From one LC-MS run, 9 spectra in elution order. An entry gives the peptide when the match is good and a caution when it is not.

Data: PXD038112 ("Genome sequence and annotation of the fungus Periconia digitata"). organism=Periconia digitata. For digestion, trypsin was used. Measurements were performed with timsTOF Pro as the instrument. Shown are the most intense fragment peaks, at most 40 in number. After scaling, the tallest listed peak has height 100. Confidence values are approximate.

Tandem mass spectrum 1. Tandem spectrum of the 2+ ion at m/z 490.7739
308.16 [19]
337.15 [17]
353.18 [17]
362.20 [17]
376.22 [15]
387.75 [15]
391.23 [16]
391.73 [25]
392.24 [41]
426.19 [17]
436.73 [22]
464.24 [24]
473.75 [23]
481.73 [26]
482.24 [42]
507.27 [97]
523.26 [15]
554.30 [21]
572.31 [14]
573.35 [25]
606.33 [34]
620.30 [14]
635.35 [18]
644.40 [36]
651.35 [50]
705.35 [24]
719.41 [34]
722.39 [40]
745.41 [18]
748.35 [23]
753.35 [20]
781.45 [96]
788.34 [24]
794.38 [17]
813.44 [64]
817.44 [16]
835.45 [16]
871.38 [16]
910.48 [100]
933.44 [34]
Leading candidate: AQHAVVLDK, 99%
Monoisotopic mass: 979.5451 Da
Share of listed intensity explained: 30%
Protein: 40S ribosomal protein S25 (PDIGIT_LOCUS9639, A0A9W4UKG7)
Protein's organism: Periconia digitata
Marked peaks: 337.15 = b(3), 391.23 = y(7)^2+, 507.27 = b(5), 573.35 = y(5), 606.33 = b(6), 644.40 = y(6), 719.41 = b(7), 781.45 = y(7)

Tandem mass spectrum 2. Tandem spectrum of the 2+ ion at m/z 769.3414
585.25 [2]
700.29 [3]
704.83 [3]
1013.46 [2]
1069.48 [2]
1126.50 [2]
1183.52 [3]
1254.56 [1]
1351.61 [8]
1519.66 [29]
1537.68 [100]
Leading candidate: EGPAGGGGGVVDGDEHK, 90%
Monoisotopic mass: 1536.6805 Da
Share of listed intensity explained: 79%
Protein: Catalase-peroxidase (katG, A0A9W4U6S2)
Protein's organism: Periconia digitata
Marked peaks: 700.29 = y(6), 704.83 = y(16)^2+, 1069.48 = y(11), 1126.50 = y(12), 1183.52 = y(13), 1254.56 = y(14), 1351.61 = y(15), 1537.68 = precursor

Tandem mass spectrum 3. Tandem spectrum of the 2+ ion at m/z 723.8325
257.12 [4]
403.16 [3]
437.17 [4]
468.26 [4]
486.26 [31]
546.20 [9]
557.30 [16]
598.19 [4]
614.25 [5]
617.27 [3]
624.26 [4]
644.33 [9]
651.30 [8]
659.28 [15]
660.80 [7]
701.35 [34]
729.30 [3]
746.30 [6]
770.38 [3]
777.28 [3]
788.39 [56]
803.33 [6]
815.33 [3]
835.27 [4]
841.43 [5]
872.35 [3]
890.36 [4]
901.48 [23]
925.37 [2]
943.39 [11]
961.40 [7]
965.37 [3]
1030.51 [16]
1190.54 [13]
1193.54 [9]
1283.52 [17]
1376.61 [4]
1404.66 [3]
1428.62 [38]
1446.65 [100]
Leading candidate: AGQC[Carbamidomethyl]ELSGSAPNQK, 99%
Monoisotopic mass: 1445.6569 Da
Share of listed intensity explained: 79%
Protein: Pru domain-containing protein (PDIGIT_LOCUS1942, A0A9W4U5U0)
Protein's organism: Periconia digitata
Marked peaks: 257.12 = b(3), 403.16 = int. C[Carbamidomethyl]EL, 486.26 = y(4), 546.20 = b(5), 557.30 = y(5), 644.33 = y(6), 651.30 = y(12)-NH3^2+, 659.28 = b(6), 701.35 = y(7), 746.30 = b(7), 770.38 = y(8)-H2O, 788.39 = y(8), 803.33 = b(8), 872.35 = b(9)-H2O, 890.36 = b(9), 901.48 = y(9), 943.39 = b(10)-H2O, 961.40 = b(10), 1030.51 = y(10), 1190.54 = y(11), 1283.52 = b(13)-NH3, 1446.65 = precursor

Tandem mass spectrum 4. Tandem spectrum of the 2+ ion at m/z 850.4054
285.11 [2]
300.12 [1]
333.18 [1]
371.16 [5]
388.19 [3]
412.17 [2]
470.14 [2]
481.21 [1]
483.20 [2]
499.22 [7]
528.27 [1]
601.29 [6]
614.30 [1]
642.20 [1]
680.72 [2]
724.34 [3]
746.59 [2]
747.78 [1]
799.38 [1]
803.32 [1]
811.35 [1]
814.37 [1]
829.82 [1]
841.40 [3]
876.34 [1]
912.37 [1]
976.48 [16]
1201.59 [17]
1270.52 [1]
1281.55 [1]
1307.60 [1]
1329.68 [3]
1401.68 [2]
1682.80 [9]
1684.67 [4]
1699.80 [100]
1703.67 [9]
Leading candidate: NANAQPQPENTAAAFR, 90%
Monoisotopic mass: 1698.8074 Da
Share of listed intensity explained: 75%
Protein: RING-type domain-containing protein (PDIGIT_LOCUS3517, A0A9W4U6S7)
Protein's organism: Periconia digitata
Marked peaks: 371.16 = b(4), 481.21 = b(5)-H2O, 499.22 = b(5), 601.29 = y(11)^2+, 724.34 = b(7), 841.40 = precursor-H2O^2+, 976.48 = y(9), 1201.59 = y(11), 1307.60 = b(13), 1329.68 = y(12), 1699.80 = precursor

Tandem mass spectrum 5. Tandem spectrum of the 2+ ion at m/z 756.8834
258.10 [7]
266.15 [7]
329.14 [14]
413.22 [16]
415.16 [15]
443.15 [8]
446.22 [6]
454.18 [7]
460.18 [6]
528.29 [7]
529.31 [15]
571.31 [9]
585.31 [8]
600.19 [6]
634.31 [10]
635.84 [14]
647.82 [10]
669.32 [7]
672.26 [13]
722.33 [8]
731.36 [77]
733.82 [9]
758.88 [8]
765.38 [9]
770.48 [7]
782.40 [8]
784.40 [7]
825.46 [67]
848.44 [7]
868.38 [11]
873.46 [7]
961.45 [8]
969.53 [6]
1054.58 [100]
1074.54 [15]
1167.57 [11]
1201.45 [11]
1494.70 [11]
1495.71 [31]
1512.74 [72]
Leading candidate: SENGAPLIPSDSLGR, 90%
Monoisotopic mass: 1511.7580 Da
Share of listed intensity explained: 31%
Protein: Uncharacterized protein (PDIGIT_LOCUS2745, A0A9W4XFF0)
Protein's organism: Periconia digitata
Marked peaks: 634.31 = y(6), 669.32 = b(7), 731.36 = y(7), 765.38 = b(8)-NH3, 782.40 = b(8), 1054.58 = y(10)

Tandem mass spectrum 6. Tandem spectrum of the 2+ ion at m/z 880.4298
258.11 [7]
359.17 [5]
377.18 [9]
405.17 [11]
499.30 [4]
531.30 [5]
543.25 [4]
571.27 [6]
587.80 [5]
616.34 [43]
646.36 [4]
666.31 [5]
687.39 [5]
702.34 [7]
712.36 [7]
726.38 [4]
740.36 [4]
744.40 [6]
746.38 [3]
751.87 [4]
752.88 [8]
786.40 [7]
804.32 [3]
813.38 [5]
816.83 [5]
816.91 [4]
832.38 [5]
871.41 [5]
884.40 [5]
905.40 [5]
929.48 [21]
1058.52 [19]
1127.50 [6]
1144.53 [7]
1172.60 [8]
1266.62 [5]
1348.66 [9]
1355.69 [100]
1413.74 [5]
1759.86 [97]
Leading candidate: EAGFPSIEANQPPQFK, 90%
Monoisotopic mass: 1758.8577 Da
Share of listed intensity explained: 53%
Protein: FCH domain-containing protein (PDIGIT_LOCUS7632, A0A9W4UGQ2)
Protein's organism: Periconia digitata
Marked peaks: 258.11 = b(3), 377.18 = a(4), 405.17 = b(4), 616.34 = y(5), 702.34 = b(7), 744.40 = y(6), 751.87 = y(13)^2+, 813.38 = b(8)-H2O, 871.41 = precursor-H2O^2+, 884.40 = b(9)-H2O, 929.48 = y(8), 1058.52 = y(9), 1127.50 = b(11)-NH3, 1144.53 = b(11), 1355.69 = y(12)

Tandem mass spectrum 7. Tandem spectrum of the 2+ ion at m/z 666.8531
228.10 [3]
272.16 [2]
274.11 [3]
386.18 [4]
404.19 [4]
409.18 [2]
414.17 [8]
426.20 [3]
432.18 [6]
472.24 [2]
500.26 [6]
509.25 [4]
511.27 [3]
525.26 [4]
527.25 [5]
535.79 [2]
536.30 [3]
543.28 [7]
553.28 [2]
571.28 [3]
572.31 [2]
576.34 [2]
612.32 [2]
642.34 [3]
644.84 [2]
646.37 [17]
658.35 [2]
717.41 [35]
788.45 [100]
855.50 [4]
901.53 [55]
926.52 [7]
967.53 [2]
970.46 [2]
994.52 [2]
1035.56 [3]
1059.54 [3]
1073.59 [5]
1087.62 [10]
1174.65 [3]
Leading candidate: SASWIAAAETVVK, 99%
Monoisotopic mass: 1331.7085 Da
Share of listed intensity explained: 71%
Protein: Ribose-phosphate pyrophosphokinase 1 (PDIGIT_LOCUS371, A0A9W4XP28)
Protein's organism: Periconia digitata
Marked peaks: 404.19 = a(4), 414.17 = b(4)-H2O, 432.18 = b(4), 527.25 = b(5)-H2O, 535.79 = y(10)-NH3^2+, 646.37 = y(6), 717.41 = y(7), 788.45 = y(8), 901.53 = y(9), 970.46 = b(10)-H2O, 1174.65 = y(11)

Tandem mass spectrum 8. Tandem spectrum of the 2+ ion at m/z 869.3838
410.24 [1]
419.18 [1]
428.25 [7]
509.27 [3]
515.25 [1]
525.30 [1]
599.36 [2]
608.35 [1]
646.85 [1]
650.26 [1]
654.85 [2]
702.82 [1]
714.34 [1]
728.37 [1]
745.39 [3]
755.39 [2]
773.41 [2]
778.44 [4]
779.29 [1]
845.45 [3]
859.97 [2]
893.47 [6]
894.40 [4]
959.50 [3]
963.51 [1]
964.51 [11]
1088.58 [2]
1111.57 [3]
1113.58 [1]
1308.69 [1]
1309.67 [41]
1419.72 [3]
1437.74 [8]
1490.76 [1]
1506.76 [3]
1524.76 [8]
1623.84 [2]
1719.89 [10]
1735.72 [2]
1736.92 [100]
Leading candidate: YAVFDFTYESGEGPR, 60%
Marked peaks: 515.25 = y(5), 702.82 = y(12)^2+, 894.40 = y(8)
Probable second peptide in the scan: LVSQPTFANGLVGGFTK, charge 2, m/z 868.47; its peaks: 509.27 = y(5), 525.30 = b(5), 778.44 = y(8), 1308.69 = y(13)

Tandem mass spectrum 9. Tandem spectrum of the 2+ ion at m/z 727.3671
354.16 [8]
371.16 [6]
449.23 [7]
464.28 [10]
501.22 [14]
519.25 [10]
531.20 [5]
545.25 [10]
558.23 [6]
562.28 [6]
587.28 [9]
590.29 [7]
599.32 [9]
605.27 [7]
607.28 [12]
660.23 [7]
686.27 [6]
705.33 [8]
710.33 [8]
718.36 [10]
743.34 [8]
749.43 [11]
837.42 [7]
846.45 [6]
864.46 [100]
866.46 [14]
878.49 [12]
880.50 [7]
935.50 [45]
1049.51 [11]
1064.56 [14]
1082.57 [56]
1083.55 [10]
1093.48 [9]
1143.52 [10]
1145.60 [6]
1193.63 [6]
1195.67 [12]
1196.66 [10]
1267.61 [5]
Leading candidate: EEIFAPVC[Carbamidomethyl]TFIK, 90%
Monoisotopic mass: 1452.7323 Da
Share of listed intensity explained: 51%
Protein: Aldehyde dehydrogenase domain-containing protein (PDIGIT_LOCUS11788, A0A9W4UPY7)
Protein's organism: Periconia digitata
Marked peaks: 354.16 = b(3)-H2O, 519.25 = b(4), 590.29 = b(5), 718.36 = precursor-H2O^2+, 846.45 = y(7)-H2O, 864.46 = y(7), 935.50 = y(8), 1064.56 = y(9)-H2O, 1082.57 = y(9), 1195.67 = y(10)